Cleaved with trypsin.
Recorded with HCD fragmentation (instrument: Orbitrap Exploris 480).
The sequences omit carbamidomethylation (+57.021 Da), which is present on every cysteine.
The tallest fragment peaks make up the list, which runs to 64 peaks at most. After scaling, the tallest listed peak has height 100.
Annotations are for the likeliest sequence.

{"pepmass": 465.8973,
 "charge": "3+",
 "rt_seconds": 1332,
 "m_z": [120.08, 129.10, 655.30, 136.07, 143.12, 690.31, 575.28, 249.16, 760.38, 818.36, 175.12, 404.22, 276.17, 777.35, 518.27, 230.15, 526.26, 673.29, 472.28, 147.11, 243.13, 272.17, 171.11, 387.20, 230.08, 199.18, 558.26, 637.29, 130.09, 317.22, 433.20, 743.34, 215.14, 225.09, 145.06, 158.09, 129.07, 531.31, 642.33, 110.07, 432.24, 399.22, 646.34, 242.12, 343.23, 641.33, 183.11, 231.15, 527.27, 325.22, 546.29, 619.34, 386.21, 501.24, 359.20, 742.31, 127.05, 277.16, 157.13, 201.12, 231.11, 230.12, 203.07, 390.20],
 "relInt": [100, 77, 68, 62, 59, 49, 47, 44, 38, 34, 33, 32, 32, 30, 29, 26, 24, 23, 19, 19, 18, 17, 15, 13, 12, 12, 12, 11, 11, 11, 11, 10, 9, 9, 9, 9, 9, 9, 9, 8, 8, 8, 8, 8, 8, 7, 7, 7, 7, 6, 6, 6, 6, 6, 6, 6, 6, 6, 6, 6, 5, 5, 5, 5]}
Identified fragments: immonium F = 120.08; y1-NH3 = 158.09; y1 = 175.12; b2 = 230.15; y2 = 276.17; b3-H2O = 325.22; b3 = 343.23; y3-H2O = 386.21; y3-NH3 = 387.20; y3 = 404.22; b4 = 472.28; y4-NH3 = 501.24; y4 = 518.27; y5-NH3 = 558.26; y5 = 575.28; b5 = 619.34; y6-NH3 = 673.29; y6 = 690.31; y7 = 777.35
What it could be:
#1 TKIEFSN(+0.98)GNQTR (high)
Mods: deamidation on N7
Monoisotopic mass: 1394.6790 Da
Precursor error: -6.4 ppm
Backbone bonds with an ion: 10 of 11
Residues whose order the peaks leave open: T1-K2